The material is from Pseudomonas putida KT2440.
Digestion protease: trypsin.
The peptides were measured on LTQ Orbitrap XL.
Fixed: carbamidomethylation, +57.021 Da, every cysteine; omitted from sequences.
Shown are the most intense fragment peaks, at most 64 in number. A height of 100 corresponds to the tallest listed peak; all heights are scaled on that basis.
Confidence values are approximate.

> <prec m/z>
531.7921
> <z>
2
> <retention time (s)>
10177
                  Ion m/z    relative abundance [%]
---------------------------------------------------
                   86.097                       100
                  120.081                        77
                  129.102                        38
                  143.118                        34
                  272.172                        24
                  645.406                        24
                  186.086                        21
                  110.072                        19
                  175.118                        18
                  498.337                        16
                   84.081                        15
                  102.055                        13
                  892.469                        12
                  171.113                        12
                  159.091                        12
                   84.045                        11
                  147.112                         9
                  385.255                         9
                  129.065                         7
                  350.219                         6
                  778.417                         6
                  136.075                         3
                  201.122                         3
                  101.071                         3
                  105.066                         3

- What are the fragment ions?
  y1 = 175.118, y2 = 272.172, y3 = 385.255, y4 = 498.337, y5 = 645.406, y7 = 892.469, b2 = 171.113, a2 = 143.118, LS internal = 201.122, immonium L/I = 86.097, immonium F = 120.081

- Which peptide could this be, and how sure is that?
  GLSCFLLPR [0.99]

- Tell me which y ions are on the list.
  y1, y2, y3, y4, y5 and y7.